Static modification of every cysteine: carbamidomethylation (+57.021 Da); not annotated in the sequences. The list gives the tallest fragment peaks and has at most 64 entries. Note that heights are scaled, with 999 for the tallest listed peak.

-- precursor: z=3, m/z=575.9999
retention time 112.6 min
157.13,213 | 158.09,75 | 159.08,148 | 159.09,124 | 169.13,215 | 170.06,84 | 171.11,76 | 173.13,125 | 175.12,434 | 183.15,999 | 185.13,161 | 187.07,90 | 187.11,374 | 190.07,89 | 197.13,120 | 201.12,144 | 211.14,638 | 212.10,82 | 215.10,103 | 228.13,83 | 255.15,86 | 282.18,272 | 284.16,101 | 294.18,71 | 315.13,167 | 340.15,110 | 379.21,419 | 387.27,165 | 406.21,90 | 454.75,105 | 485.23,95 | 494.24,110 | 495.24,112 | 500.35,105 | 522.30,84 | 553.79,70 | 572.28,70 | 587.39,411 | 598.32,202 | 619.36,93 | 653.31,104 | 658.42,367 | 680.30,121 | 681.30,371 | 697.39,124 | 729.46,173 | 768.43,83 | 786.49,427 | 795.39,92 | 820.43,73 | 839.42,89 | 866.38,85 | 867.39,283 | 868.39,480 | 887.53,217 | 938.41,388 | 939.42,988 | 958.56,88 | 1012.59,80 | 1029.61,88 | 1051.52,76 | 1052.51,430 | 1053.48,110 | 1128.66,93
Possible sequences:
1) LAGEQVVAATGAASLVLR (secure)
Modified residues: none
Formula: C75H132N22O24
Mass error: -0.4 ppm
Matched intensity: 29%
Cleavages seen: 12 of 17
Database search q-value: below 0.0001
Interpreted peaks: 157.13 [a2], 158.09 [y1-NH3], 175.12 [y1], 185.13 [b2], 315.13 [internal-GEQ], 387.27 [y3], 500.35 [y4], 587.39 [y5], 598.32 [b6], 658.42 [y6], 697.39 [b7], 729.46 [y7], 768.43 [b8], 786.49 [y8], 887.53 [y9], 958.56 [y10], 1012.59 [y11-NH3], 1029.61 [y11], 1128.66 [y12]

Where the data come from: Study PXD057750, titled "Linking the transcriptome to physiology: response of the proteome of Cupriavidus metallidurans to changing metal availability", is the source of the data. Biological source: Cupriavidus metallidurans CH34. Conditions of this sample: medium: Tris-buffered mineral salt medium with sodium gluconate. Digestion was done with trypsin. MS2 spectra: HCD, acquired on Orbitrap Exploris 480.